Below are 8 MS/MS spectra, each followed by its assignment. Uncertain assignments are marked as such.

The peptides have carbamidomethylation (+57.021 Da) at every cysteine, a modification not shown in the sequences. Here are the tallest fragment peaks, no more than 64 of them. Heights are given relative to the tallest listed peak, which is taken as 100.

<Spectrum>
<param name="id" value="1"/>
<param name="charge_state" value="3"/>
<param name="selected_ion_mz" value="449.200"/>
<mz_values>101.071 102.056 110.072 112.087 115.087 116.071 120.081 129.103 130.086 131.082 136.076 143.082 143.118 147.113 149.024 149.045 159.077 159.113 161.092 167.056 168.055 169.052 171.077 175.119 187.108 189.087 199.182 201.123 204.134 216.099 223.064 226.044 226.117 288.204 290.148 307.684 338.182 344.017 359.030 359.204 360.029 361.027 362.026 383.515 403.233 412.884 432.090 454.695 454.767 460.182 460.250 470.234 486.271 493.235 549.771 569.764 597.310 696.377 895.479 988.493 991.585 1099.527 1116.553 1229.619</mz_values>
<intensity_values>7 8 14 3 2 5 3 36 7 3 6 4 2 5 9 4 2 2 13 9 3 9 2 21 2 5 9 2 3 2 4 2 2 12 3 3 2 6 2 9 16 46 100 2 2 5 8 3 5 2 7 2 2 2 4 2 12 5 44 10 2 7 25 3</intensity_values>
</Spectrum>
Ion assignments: none
Proposed sequence: unknown

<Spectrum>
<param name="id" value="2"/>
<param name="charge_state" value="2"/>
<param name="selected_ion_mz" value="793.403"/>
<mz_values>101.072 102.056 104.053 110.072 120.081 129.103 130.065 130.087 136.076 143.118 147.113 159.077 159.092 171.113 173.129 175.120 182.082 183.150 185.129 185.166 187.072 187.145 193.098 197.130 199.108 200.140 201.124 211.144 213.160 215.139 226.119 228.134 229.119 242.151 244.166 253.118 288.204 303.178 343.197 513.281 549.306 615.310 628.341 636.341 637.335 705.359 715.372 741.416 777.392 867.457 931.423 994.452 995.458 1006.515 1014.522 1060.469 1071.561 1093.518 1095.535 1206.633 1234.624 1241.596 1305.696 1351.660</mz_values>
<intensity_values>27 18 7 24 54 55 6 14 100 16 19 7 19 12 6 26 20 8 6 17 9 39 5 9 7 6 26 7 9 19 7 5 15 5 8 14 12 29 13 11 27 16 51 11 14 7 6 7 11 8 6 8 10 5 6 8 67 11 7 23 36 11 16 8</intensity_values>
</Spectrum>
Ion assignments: none
Proposed sequence: unidentified

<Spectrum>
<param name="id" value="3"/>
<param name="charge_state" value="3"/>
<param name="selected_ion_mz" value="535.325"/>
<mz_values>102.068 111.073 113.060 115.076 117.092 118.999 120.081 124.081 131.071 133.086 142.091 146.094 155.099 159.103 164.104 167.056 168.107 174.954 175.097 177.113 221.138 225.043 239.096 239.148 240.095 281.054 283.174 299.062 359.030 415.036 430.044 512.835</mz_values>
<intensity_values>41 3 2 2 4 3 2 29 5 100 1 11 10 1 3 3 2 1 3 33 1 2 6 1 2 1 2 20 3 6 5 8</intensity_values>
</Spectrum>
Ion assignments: none
Proposed sequence: not identified

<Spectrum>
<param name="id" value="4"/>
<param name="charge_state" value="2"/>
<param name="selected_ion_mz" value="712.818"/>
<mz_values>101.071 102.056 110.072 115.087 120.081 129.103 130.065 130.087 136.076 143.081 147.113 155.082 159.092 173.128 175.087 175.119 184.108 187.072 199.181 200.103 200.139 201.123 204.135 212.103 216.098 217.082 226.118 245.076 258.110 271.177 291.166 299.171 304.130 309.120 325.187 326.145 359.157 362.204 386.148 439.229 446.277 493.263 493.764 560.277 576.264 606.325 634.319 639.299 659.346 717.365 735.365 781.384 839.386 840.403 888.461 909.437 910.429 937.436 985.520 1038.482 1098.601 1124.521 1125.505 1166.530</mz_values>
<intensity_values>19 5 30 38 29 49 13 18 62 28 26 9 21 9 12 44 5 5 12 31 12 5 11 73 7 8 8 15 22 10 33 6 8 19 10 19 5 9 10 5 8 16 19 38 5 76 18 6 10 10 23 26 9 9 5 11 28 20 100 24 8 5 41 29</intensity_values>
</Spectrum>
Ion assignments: none
Proposed sequence: none found

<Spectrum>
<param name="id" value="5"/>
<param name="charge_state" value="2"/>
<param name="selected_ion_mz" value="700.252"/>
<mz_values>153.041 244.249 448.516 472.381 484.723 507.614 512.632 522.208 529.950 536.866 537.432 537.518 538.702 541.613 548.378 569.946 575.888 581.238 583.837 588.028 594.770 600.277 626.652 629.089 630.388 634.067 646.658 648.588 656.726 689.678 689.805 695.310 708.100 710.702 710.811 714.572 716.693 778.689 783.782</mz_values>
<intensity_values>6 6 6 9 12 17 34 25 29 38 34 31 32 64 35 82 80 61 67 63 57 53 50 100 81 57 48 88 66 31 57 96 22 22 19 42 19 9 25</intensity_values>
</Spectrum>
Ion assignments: none
Proposed sequence: none found

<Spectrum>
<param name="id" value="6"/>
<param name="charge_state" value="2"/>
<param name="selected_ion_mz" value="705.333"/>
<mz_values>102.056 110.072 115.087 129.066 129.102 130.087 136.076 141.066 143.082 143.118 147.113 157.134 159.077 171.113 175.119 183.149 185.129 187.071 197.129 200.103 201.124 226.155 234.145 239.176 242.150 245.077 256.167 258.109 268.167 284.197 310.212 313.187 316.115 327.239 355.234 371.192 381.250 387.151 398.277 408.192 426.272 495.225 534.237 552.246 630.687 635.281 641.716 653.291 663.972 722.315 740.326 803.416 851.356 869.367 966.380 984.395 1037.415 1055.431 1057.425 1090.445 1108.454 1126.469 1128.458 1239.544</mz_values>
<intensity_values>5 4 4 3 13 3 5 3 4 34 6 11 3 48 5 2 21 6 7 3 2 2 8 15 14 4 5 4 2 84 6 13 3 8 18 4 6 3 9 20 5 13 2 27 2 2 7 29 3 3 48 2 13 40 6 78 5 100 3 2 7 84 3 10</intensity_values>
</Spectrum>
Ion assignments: none
Proposed sequence: unknown

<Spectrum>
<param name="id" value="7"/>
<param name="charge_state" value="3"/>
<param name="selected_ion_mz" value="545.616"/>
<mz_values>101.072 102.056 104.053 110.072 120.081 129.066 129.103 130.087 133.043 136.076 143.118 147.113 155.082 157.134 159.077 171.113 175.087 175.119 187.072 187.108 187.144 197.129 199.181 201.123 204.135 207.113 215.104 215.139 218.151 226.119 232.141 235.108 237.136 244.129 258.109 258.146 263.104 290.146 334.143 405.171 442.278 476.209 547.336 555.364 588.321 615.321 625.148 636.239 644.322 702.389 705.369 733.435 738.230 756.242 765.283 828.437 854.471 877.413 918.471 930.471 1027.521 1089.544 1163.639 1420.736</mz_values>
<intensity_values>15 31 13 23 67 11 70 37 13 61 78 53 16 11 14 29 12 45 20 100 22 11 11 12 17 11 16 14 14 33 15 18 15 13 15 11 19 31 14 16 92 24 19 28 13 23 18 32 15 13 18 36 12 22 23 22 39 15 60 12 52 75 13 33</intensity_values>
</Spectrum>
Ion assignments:
147.11: y1
218.15: y2
1163.64: y10
1420.74: y13
215.10: b2
129.10: y1-H2O
130.09: y1-NH3
201.12: y2-NH3
187.11: a2
101.07: immonium Q
102.06: immonium E
136.08: immonium Y
Proposed sequence: DVDAAYANKVELQAK
Conf.: toss-up, 50%
Competing matches: none found

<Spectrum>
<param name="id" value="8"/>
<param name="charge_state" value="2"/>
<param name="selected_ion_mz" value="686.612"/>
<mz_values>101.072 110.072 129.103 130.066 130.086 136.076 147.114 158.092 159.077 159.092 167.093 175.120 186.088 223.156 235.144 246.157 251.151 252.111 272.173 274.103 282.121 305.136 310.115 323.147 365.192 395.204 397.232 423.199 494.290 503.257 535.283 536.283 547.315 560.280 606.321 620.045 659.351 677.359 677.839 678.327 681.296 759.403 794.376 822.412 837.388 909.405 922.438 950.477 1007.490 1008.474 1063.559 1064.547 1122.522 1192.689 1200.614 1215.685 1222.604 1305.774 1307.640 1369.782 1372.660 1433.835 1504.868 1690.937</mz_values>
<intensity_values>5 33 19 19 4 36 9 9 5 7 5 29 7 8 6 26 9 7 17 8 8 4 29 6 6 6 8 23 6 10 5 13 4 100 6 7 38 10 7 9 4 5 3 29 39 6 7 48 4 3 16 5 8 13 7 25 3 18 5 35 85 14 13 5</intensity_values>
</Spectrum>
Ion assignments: none
Proposed sequence: not identified

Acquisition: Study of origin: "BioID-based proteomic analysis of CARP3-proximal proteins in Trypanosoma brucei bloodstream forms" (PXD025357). This one is from Trypanosoma brucei. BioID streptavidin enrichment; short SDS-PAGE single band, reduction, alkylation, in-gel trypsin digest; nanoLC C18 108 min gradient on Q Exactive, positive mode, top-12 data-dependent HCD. Protease for the digest: trypsin. Instrument: Q Exactive. These are deconvoluted peaks, so an ion of higher charge, the precursor included, can appear at its 1+ m/z.